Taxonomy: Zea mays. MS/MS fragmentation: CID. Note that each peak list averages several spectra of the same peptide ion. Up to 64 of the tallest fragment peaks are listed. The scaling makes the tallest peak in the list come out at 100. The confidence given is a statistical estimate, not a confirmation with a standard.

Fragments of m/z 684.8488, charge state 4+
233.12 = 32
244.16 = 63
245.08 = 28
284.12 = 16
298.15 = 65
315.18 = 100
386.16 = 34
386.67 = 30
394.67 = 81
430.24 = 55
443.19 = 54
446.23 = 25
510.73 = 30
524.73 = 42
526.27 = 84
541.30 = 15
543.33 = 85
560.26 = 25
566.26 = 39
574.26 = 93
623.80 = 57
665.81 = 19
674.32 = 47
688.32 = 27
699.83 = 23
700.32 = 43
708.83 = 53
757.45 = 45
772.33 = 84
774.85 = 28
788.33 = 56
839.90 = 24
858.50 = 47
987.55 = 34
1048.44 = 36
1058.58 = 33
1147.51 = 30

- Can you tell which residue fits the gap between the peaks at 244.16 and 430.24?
  Taking the difference yields 186.08, in agreement with tryptophan (W), residue mass 186.08.

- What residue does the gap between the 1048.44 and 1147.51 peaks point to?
  Observed 99.07, residue mass 99.07, matched to valine (V).

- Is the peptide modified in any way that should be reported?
  Yes, this peptide carries oxidation on M6.

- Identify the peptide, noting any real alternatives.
  - RPASNM(ox)DPYVVTSMIAETTIIWKP, 0.99

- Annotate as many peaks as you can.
  244.16 (y2), 430.24 (y3), 543.33 (y4), 757.45 (y6), 858.50 (y7), 987.55 (y8), 1058.58 (y9), 526.27 (b5), 788.33 (b7), 394.67 (b7++), 443.19 (b8++), 1048.44 (b9), 524.73 (b9++), 1147.51 (b10), 574.26 (b10++), 623.80 (b11++), 674.32 (b12++), 839.90 (b15++), 386.16 (b7-NH3++), 665.81 (b12-NH3++), 708.83 (b13-H2O++), 774.85 (b14-NH3++), 315.18 (internal WK)

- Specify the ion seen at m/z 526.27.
  The m/z 526.27 peak is b5, meaning the first 5 residues (RPASN), charge 1+.

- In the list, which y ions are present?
  y2, y3, y4, y6, y7, y8 and y9.

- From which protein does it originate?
  Glutamine synthetase root isozyme 3 (GLN4, P38561), residues 333 to 356.

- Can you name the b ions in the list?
  b5, b7, b8, b9, b10, b11, b12 and b15.